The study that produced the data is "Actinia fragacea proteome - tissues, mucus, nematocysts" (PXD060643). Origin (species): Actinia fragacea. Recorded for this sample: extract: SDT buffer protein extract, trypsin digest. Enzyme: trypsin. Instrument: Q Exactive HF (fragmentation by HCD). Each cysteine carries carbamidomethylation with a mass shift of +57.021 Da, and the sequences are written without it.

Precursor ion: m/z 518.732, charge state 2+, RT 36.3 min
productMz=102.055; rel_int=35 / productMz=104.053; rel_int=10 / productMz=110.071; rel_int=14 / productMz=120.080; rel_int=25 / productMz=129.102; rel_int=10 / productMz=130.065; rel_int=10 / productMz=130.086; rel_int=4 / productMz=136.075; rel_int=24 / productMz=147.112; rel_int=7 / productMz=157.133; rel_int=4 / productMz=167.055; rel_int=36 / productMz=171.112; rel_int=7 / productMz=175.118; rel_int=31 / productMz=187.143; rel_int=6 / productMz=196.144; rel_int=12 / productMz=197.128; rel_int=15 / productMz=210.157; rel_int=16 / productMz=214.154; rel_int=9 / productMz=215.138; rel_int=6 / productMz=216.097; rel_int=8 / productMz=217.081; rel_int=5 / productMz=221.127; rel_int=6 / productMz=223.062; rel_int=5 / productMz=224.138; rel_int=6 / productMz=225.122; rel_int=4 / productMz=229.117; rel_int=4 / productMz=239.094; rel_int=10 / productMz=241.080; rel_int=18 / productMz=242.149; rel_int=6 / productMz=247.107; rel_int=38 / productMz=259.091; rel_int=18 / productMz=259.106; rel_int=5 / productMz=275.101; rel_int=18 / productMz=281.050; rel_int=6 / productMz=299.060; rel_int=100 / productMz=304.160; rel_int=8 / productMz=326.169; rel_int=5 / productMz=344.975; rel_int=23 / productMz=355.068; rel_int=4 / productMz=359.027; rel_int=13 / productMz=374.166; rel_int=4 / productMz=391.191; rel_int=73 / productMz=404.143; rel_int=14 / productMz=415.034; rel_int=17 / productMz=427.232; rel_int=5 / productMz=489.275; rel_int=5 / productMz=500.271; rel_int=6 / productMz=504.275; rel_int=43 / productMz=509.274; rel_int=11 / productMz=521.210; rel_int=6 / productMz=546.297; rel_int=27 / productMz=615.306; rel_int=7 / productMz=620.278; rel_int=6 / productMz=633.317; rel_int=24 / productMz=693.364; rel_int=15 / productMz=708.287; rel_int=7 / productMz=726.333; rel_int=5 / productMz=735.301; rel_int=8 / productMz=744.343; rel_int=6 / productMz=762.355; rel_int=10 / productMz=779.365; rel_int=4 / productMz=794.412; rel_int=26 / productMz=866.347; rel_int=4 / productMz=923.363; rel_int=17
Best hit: (pyro)-QYEEISER, 0.99
Modified residues: cyclisation to pyroglutamate on the N-terminus | Share of listed intensity explained: 35% | Bond coverage: 6 of 7 | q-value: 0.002 | From protein: Tropomyosin-like (LOC116303629, A0A6P8IPS3)
Peak assignments:
175.118,y1
304.160,y2
391.191,y3
504.275,y4
633.317,y5
762.355,y6
275.101,b2
404.143,b3
374.166,y3-NH3
615.306,y5-H2O
744.343,y6-H2O
247.107,a2
102.055,imm(E)
136.075,imm(Y)